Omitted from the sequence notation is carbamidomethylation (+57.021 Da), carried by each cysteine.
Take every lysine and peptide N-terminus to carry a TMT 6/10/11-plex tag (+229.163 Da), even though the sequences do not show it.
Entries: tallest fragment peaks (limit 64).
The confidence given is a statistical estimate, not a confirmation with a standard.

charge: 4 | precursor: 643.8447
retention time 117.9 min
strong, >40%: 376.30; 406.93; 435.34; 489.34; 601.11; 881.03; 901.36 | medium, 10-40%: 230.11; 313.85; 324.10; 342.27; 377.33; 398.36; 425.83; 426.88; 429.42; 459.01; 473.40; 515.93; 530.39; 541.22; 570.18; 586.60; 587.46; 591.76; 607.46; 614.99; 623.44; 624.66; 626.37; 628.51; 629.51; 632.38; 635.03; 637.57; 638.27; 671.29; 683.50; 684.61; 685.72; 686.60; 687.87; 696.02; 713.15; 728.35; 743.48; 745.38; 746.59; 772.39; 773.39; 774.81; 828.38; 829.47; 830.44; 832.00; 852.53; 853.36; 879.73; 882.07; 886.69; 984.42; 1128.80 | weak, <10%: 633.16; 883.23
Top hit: none found
Measured neutral mass: 2571.350 Da

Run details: The sample was sourced from Homo sapiens. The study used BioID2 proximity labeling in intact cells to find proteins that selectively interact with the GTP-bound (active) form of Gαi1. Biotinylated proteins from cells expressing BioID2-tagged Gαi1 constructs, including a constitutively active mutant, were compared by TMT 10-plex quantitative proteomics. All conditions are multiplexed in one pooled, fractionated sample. Proteolysis was carried out with trypsin. Instrument: Orbitrap Fusion (fragmentation by CID). Low-resolution MS/MS; allow 0.5 m/z on fragment masses.